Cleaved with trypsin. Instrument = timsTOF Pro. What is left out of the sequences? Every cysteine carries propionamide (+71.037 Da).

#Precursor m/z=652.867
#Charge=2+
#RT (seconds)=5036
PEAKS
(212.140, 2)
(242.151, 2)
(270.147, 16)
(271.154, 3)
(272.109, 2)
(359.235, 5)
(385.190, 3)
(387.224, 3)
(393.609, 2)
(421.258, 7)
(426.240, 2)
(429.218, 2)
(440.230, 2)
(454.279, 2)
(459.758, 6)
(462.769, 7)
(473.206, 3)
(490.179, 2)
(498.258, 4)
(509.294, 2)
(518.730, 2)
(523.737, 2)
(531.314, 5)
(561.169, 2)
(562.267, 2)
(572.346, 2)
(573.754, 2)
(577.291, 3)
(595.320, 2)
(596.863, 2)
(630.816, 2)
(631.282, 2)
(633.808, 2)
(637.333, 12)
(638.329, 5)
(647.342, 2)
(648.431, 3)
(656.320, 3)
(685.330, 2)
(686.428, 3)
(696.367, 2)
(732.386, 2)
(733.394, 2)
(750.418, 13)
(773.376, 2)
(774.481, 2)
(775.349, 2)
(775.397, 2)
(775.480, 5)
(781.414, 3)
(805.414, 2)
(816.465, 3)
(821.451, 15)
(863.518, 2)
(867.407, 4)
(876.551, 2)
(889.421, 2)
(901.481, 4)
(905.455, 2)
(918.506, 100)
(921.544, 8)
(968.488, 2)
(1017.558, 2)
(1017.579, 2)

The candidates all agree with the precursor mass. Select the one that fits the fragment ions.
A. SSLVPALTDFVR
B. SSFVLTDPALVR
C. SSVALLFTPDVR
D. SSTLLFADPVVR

A. Matched b and y ions stand at 9 for A, 0 for B, 0 for C and 0 for D.

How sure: 0.99
Identified fragments:
270.147  b3-H2O
387.224  b4
421.258  y3
459.758  y8++
498.258  int(PALTD)
509.294  y9++
637.333  y5
733.394  y6-NH3
750.418  y6
821.451  y7
901.481  y8-NH3
918.506  y8
1017.579  y9